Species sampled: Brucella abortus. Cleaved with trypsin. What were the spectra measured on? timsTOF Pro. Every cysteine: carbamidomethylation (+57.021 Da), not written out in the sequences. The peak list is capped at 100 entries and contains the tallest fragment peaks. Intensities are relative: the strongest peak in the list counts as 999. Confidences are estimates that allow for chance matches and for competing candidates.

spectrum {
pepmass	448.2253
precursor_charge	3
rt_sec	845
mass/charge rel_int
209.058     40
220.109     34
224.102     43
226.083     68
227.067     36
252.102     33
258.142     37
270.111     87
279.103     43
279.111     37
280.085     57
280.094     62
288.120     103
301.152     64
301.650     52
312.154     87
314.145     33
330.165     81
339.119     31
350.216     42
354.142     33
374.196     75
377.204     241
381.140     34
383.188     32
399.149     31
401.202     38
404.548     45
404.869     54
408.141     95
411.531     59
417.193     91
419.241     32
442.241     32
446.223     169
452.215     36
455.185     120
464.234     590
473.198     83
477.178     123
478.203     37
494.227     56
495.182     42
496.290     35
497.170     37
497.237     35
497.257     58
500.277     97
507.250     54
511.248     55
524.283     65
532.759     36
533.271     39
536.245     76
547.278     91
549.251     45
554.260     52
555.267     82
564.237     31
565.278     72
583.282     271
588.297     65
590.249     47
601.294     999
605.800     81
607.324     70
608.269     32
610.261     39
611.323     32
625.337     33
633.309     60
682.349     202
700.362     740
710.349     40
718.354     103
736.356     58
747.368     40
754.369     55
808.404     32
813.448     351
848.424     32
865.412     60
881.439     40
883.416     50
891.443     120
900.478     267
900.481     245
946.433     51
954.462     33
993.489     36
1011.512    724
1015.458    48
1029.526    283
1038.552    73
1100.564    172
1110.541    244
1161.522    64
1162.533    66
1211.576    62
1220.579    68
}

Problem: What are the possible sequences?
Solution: {"NQAESLVHSTEK": "99%"}

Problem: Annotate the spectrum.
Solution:
b2-NH3: 226.083
y2-H2O: 258.142
internal AES-H2O: 270.111
internal AES: 288.120
y5²⁺: 301.152
internal ESL-H2O: 312.154
b3: 314.145
internal ESL: 330.165
internal LVH: 350.216
y3: 377.204
internal AESL: 401.202
y4-H2O: 446.223
y4: 464.234
y5-H2O: 583.282
y5: 601.294
y11-H2O²⁺: 605.800
y6-H2O: 682.349
y6: 700.362
y7: 813.448
y8: 900.478
y9-H2O: 1011.512
y9: 1029.526
y10: 1100.564
y11-NH3: 1211.576

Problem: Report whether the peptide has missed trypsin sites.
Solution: It has none.